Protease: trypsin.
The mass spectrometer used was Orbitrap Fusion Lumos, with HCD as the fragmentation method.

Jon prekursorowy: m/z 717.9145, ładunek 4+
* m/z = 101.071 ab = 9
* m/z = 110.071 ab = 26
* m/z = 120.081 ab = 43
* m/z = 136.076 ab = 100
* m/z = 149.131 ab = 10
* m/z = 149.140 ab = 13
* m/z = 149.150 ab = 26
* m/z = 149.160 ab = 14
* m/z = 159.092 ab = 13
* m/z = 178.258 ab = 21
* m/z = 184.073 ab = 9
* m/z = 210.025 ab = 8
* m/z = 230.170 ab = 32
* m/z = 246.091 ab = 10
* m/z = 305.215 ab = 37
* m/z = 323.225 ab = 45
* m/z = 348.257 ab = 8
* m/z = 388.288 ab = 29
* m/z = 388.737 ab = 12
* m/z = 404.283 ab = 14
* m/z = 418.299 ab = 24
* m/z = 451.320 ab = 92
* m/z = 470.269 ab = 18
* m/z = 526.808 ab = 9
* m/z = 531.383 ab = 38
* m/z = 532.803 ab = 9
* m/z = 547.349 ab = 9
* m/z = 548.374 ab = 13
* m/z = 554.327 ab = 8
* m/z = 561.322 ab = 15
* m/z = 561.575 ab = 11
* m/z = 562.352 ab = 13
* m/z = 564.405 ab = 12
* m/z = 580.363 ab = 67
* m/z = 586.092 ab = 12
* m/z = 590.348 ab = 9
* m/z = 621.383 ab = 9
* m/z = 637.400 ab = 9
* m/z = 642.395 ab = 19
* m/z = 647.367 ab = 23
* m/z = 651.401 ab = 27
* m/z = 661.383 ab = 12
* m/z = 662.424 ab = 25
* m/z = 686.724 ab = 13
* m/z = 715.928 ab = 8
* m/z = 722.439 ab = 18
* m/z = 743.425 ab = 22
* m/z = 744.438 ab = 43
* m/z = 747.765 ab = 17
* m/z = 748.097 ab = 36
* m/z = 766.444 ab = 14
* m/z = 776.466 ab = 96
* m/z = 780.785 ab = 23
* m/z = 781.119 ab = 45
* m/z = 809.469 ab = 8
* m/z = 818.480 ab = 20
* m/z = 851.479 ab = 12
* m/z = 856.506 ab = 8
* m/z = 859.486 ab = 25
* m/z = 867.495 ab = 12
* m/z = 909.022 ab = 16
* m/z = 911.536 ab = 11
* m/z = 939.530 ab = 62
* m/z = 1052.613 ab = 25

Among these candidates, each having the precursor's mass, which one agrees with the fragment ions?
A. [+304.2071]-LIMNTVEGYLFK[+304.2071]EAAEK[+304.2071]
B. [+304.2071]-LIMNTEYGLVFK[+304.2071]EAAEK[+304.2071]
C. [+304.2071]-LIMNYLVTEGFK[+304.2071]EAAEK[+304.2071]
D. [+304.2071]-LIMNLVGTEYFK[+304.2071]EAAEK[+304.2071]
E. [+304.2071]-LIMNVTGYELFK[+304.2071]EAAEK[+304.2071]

The answer is C.

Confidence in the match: 99%
Peak assignments: 136.076 (imm. Y); 776.466 (b4+); 451.320 (y1+); 580.363 (y2+); 939.530 (b5+); 744.438 (y8++); 120.081 (imm. F); 531.383 (b2+); 305.215 (whole tag); 651.401 (y3+); 859.486 (y10++); 1052.613 (b6+); 662.424 (b3+); 418.299 (b1+); 642.395 (y6++); 722.439 (y4+); 909.022 (y11++); 766.444 (internal EGFK[+304.2071]); 562.352 (y2-H2O+); 851.479 (y5+); 911.536 (a5+); 246.091 (internal MN); 637.400 (internal GFK[+304.2071]); 715.928 (y7++)